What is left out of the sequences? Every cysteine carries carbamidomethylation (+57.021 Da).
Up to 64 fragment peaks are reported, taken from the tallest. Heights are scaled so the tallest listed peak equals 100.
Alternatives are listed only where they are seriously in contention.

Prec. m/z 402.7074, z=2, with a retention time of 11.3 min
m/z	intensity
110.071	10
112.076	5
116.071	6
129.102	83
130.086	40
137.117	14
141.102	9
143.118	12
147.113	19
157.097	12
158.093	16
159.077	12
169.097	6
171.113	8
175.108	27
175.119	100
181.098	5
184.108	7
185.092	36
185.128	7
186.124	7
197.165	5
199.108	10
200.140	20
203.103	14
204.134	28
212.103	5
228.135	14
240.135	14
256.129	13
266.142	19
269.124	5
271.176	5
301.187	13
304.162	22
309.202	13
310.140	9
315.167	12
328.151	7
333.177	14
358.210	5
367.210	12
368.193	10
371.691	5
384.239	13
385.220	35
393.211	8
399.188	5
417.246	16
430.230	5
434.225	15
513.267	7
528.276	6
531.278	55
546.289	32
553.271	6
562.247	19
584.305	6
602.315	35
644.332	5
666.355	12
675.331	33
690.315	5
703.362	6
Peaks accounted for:
147.113	y(1)+
204.134	y(2)+
333.177	y(3)+
434.225	y(4)+
531.278	y(5)+
266.142	y(5)++
602.315	y(6)+
703.362	y(7)+
203.103	b(2)+
129.102	y(1)-H2O+
130.086	y(1)-NH3+
186.124	y(2)-H2O+
315.167	y(3)-H2O+
513.267	y(5)-H2O+
584.305	y(6)-H2O+
185.092	b(2)-H2O+
256.129	b(3)-H2O+
175.108	a(2)+
310.140	internal PTE-H2O
328.151	internal PTE
399.188	internal APTE
Peptide candidates:
1. TTAPTEGK (90%)
Modifications: none | Chemical formula: C33H57N9O14 | Error: -2.8 ppm | Matched intensity: 44% | Cleavages seen: 7 of 7 | Species: Homo sapiens | Stretches of unproven order: none

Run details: organism=Homo sapiens. The protein sample was treated with trypsin for digestion. Note that fragmentation was by HCD.